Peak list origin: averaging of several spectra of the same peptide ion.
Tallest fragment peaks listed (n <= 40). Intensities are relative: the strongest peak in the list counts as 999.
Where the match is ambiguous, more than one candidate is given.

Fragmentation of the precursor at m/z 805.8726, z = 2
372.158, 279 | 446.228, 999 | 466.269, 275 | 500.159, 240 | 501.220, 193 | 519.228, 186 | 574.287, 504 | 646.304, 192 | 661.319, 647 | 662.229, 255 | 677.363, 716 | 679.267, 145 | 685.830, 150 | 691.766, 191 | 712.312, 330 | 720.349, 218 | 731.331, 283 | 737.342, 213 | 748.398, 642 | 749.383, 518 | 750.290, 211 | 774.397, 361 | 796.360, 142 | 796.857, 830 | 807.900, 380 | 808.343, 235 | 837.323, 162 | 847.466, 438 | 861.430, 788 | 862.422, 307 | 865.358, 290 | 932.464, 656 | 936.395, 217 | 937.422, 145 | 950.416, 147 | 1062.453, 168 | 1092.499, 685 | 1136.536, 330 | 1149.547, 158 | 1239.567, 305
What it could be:
1. QGWFC[+57.0215]ASLSQPSSR, probability 99%
Elemental formula: C69H103N21O22S; Calculated monoisotopic mass: 1609.7307 Da; Intensity explained: 54%
Annotated peaks: 372.16 -> b3 | 446.23 -> y4 | 501.22 -> b4-18 | 519.23 -> b4 | 574.29 -> y5 | 661.32 -> y6 | 662.23 -> b5-17 | 679.27 -> b5 | 750.29 -> b6 | 774.40 -> y7 | 796.86 -> precursor-18(2+) | 837.32 -> b7 | 861.43 -> y8 | 862.42 -> y8 M+1 | 932.46 -> y9 | 950.42 -> b8 | 1092.50 -> y10 | 1239.57 -> y11

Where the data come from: The sample material stems from Zea mays. Fragmentation type: CID.